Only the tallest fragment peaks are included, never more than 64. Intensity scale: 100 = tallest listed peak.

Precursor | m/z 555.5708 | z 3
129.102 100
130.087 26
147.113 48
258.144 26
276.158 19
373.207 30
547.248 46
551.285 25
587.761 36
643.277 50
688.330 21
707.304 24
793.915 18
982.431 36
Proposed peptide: M(ox)SQQNEDQHFQEK
Conf.: 0.90
Calculated mass: 1663.6896 Da; Bonds covered: 5 of 12; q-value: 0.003; Protein: Calcium-independent phospholipase A2-gamma (PNPLA8, A0AAA9RYE9); Location: 226-238; Taxon: Bos taurus; Order taken from the database: M1-Q4, N5-Q8, F10-Q11
Peaks accounted for: 129.10 [y1-H2O+]; 643.28 [y10-NH3++]; 147.11 [y1+]; 587.76 [y9++]; 258.14 [y2-H2O+]; 130.09 [y1-NH3+]; 551.29 [y4+]; 707.30 [y11-NH3++]; 688.33 [y5+]; 276.16 [y2+]

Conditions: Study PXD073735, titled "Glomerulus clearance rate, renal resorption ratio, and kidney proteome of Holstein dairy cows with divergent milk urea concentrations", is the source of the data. The sample was prepared from Bos taurus. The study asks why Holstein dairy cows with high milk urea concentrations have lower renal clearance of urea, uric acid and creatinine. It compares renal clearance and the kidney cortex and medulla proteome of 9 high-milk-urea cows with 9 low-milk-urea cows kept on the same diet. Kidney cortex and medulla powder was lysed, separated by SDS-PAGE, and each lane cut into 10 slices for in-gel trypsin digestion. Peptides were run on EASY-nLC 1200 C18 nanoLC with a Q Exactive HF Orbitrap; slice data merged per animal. Sample details: strain: German Holstein; material: kidney cortex and medulla; medium: total mixed ration, 15% crude protein. The digest was prepared with trypsin. The mass spectrometer used for acquisition was Q Exactive HF.